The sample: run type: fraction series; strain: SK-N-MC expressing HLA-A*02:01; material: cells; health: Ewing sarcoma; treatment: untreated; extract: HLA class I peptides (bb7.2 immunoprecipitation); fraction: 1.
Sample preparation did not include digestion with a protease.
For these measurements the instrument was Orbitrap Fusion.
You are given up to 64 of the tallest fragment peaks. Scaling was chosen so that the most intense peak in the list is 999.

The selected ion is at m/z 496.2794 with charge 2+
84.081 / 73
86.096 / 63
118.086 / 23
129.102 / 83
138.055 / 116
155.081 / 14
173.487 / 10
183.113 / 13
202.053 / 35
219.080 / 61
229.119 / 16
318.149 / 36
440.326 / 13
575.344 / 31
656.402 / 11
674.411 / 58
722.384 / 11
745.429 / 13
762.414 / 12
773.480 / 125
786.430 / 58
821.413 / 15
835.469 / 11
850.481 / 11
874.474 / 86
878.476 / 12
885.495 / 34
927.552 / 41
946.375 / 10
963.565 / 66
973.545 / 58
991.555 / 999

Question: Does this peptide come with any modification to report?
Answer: Yes, the peptide is modified: oxidation on M2.

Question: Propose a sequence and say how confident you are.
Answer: AM[Oxidation]VVKLSEV, 99%

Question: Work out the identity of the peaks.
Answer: immonium K-NH3 at 84.081 | immonium L/I at 86.096 | y1 at 118.086 | b2-CH4SO at 155.081 | b2 at 219.080 | y2-H2O at 229.119 | b3 at 318.149 | internal-VVKL at 440.326 | y5 at 575.344 | y6-H2O at 656.402 | y6 at 674.411 | b7 at 745.429 | y7 at 773.480 | b8 at 874.474 | parent at 991.555

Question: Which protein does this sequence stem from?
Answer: HEAT repeat-containing protein 1 (HEATR1, Q9H583), residues 1902 to 1910.

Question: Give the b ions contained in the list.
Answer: b2, b3, b7 and b8.